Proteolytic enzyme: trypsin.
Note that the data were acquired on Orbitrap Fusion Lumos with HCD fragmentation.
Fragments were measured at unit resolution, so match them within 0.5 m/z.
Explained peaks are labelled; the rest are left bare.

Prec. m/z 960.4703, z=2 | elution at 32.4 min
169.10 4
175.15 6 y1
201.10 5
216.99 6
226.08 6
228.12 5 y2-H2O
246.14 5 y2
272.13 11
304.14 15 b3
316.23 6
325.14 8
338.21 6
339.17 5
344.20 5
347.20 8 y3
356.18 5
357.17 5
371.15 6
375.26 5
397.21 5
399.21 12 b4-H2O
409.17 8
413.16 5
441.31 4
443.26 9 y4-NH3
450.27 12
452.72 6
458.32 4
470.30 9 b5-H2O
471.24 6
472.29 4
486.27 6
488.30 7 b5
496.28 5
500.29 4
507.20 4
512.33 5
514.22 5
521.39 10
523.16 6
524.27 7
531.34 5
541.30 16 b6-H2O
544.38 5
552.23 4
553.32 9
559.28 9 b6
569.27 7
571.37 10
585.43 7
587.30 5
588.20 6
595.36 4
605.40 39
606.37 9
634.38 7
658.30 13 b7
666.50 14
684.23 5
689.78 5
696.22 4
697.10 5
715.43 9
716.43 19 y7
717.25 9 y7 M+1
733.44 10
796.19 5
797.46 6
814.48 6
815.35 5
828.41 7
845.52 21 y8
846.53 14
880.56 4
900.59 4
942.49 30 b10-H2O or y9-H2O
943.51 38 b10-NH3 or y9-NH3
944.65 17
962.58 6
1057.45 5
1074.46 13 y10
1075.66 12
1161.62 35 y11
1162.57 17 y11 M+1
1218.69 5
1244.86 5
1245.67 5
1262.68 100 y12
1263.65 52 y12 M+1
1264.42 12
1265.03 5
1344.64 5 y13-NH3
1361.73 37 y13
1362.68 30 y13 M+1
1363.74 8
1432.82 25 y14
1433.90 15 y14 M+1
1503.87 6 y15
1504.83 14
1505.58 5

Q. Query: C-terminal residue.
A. That is arginine (R).

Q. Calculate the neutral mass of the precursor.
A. Mass (neutral) 1918.926 Da, computed as (m/z − 1.00728) × 2.

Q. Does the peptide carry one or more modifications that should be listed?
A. No modification to report.

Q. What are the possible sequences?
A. TDSLAAVTSNDEANALTAR
Estimated confidence: 99%